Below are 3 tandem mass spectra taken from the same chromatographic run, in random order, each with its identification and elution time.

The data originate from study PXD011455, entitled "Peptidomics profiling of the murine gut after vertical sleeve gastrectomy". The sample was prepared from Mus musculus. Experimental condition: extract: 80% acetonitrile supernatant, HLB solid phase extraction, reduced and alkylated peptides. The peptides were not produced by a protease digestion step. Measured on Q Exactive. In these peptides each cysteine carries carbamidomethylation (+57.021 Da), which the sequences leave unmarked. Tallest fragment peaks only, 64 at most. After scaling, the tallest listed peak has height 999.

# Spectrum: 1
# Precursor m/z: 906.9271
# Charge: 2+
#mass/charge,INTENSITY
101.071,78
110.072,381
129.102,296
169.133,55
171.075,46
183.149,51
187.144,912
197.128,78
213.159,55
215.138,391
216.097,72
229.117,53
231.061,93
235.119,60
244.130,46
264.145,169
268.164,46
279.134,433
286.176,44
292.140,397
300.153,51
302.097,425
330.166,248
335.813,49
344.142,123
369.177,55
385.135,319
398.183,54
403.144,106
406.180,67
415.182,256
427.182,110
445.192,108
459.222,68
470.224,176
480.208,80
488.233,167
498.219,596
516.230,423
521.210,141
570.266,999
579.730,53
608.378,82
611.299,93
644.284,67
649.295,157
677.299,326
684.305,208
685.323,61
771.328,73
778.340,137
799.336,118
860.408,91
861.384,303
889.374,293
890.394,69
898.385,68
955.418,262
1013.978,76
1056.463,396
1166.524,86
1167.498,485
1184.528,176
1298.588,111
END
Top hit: TLDDAIQTGVDNPGHPY [near certain]
Interpreted peaks:
- immonium Q, 101.071
- immonium H, 110.072
- a2, 187.144
- b2-H2O, 197.128
- b2, 215.138
- int LD, 229.117
- int DD, 231.061
- int HP, 235.119
- y2, 279.134
- int PGH, 292.140
- int DAI, 300.153
- int DDA, 302.097
- b3, 330.166
- int LDD, 344.142
- y3-H2O, 398.183
- int NPGH, 406.180
- int LDDA, 415.182
- b4-H2O, 427.182
- b4, 445.192
- a5, 488.233
- b5-H2O, 498.219
- b5, 516.230
- y5, 570.266
- b6-H2O, 611.299
- y6, 684.305
- y7, 799.336
- y9, 955.418
- y10, 1056.463
- y11-H2O, 1166.524
- y11-NH3, 1167.498
- y11, 1184.528
RT (min): 6.8

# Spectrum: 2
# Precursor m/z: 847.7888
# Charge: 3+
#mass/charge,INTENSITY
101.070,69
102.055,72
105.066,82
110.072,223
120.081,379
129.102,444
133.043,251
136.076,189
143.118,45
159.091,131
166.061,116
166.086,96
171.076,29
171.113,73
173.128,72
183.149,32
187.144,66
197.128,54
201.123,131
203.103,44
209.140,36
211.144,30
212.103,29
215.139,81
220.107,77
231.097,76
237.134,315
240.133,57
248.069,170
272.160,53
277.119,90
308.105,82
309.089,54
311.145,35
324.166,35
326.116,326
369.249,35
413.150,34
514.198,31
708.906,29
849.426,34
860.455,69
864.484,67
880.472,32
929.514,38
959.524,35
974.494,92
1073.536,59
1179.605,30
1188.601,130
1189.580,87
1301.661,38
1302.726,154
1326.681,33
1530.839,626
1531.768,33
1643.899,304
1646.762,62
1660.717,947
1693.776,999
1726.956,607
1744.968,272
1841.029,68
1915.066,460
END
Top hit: VHSKPAREQLGVLDITIGLTSCF [near certain]
Interpreted peaks:
- immonium Q, 101.070
- immonium E, 102.055
- immonium H, 110.072
- immonium F, 120.081
- immonium C(cam), 133.043
- int LG-CO, 143.118
- y1, 166.086
- int LG, 171.113
- int IT-CO, 187.144
- int IT-H2O, 197.128
- a2, 209.140
- int IT, 215.139
- b2, 237.134
- int SC, 248.069
- int TIG, 272.160
- y2-H2O, 308.105
- b3, 324.166
- y2, 326.116
- y3, 413.150
- y4, 514.198
- b12, 1302.726
- b14, 1530.839
- b16-H2O, 1726.956
- b16, 1744.968
- b17-NH3, 1841.029
- b18, 1915.066
RT (min): 12.6

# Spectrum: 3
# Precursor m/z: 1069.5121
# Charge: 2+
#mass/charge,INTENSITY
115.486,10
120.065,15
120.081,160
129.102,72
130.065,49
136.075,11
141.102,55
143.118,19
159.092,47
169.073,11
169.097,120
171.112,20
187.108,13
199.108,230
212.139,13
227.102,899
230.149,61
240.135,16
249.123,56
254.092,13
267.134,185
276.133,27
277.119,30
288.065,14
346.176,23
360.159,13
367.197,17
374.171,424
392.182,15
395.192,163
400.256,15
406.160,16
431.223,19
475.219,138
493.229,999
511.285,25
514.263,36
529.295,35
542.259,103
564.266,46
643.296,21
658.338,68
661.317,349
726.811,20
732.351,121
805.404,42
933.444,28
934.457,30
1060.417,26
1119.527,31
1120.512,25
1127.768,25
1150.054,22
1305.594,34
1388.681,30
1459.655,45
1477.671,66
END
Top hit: AVTKEEFQGEWTAPAPEFT [near certain]
Interpreted peaks:
- y1, 120.065
- immonium F, 120.081
- int AP-CO, 141.102
- a2, 143.118
- immonium W, 159.092
- int AP, 169.097
- b2, 171.112
- int PE-CO, 199.108
- int TK-H2O, 212.139
- int PE, 227.102
- int TK, 230.149
- int APA, 240.135
- y2-H2O, 249.123
- y2, 267.134
- int FQ, 276.133
- int EF, 277.119
- int PEF, 374.171
- int PAPE, 395.192
- b4, 400.256
- int EEF, 406.160
- y4-H2O, 475.219
- y4, 493.229
- b5-H2O, 511.285
- b5, 529.295
- int PAPEF, 542.259
- y5, 564.266
- b6, 658.338
- y6, 661.317
- y7, 732.351
- b7, 805.404
- b10, 1119.527
- b11, 1305.594
- b13, 1477.671
RT (min): 9.2